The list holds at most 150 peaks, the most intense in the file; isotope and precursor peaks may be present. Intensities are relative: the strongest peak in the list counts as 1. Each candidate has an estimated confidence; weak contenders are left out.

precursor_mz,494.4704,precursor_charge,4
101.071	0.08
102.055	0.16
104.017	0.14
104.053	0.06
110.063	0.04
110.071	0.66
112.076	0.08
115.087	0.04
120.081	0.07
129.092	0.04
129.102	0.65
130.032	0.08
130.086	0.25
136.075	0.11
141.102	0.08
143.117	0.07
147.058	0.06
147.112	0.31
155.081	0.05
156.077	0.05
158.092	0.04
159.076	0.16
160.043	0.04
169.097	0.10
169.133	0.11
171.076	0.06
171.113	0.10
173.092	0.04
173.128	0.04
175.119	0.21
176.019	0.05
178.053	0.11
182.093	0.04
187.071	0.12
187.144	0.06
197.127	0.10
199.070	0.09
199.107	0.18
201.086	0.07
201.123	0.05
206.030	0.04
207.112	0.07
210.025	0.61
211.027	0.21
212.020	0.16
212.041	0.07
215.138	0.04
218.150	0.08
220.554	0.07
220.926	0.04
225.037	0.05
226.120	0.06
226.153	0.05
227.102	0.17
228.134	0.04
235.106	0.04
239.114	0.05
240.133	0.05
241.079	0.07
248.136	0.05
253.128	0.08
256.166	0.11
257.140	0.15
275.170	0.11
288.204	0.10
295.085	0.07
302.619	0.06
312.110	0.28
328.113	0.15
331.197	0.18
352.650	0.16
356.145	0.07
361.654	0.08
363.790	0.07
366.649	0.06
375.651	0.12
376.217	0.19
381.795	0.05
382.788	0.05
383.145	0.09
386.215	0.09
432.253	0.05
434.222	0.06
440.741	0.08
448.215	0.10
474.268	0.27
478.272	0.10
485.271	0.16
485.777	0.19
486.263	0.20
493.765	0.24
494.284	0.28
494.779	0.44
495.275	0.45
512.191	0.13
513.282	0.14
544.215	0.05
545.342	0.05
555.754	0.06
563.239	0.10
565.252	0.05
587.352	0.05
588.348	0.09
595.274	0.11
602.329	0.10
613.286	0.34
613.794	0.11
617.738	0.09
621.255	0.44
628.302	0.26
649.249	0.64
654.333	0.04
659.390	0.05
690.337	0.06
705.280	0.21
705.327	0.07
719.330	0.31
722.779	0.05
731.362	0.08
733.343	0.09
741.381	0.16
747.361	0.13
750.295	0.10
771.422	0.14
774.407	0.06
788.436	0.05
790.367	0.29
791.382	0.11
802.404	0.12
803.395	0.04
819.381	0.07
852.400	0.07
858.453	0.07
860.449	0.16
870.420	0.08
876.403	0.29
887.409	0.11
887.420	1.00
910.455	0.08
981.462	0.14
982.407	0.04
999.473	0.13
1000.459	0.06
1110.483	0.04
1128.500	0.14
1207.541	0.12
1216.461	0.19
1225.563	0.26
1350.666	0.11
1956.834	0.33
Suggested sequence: C[Propionamide]HAEHTPEEEIDHTGAK (likely, 75%)
Peak assignments:
mz,ion
102.055,immonium E
110.071,immonium H
129.102,y1-H2O
130.086,y1-NH3
147.058,a1
147.112,y1
201.123,y2-NH3
218.150,y2
248.136,y5-H2O 2+
257.140,y5 2+
275.170,y3
312.110,b2
356.145,int. PEE
366.649,b6-H2O 2+
375.651,b6 2+
376.217,y4
383.145,b3
512.191,b4
513.282,y5
544.215,b9-H2O 2+
555.754,y10-H2O 2+
613.286,y11 2+
617.738,b10 2+
621.255,a5
628.302,y6
649.249,b5
722.779,b12-H2O 2+
741.381,y7
750.295,b6
852.400,y8-H2O
870.420,y8
981.462,y9-H2O
999.473,y9
1110.483,y10-H2O
1128.500,y10
1207.541,y11-H2O
1216.461,b10-H2O
1225.563,y11

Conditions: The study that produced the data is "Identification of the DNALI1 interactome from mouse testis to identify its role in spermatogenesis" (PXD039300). The sample was obtained from Mus musculus. Conditions of this sample: material: testis; genotype: Dnali1 knockout; treatment: anti-DNALI1 immunoprecipitation; extract: anti-DNALI1 immunoprecipitate; method: Orbitrap Fusion HCD DDA. Peptides were generated by digestion with trypsin. Multiply charged fragments may be listed at their singly charged m/z, since the data were charge-deconvoluted.